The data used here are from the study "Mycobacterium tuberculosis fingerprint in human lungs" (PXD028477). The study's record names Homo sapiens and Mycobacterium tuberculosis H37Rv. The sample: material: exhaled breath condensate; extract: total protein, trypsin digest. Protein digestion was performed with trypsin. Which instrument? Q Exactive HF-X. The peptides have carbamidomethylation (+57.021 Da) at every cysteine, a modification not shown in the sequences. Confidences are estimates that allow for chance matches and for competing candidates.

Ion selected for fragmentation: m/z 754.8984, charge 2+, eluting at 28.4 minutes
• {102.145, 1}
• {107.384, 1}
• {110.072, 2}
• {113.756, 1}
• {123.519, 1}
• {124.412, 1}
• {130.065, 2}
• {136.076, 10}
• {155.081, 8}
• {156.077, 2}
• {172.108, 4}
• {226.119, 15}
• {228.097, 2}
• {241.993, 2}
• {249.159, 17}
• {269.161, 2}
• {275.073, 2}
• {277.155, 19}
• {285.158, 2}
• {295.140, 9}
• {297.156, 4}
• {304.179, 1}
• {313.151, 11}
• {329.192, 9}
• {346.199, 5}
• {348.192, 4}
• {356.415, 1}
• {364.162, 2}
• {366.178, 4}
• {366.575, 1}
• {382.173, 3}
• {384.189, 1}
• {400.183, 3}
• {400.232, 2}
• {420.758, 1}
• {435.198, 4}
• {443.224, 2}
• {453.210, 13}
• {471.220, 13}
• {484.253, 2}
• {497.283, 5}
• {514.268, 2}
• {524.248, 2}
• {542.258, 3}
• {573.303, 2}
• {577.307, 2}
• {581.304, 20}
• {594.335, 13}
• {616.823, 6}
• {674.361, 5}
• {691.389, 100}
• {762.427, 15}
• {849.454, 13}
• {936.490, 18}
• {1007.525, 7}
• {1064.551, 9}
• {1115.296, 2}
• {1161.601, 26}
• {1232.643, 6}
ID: LYAPGASSAPPPAPGR
P(correct): 99%
Modified residues: none; Matched intensity: 81%; Source protein: ESX-5 secretion system protein EccC5 (eccC5, P9WNA5); Taxon: Mycobacterium tuberculosis; Neutral mass: 1507.782 Da
Peak labels:
- imm Y, 136.08
- internal PG, 155.08
- internal APG, 226.12
- a2, 249.16
- b2, 277.16
- internal APGA, 297.16
- internal PGAS, 313.15
- y3, 329.19
- b3, 348.19
- internal PGASS, 400.18
- y4, 400.23
- internal PGASSA, 471.22
- b5-H2O, 484.25
- y5, 497.28
- b6, 573.30
- y6-NH3, 577.31
- y13(2+), 581.30
- y6, 594.34
- y14(2+), 616.82
- y7-NH3, 674.36
- y7, 691.39
- y8, 762.43
- y9, 849.45
- y10, 936.49
- y11, 1007.53
- y12, 1064.55
- y13, 1161.60
- y14, 1232.64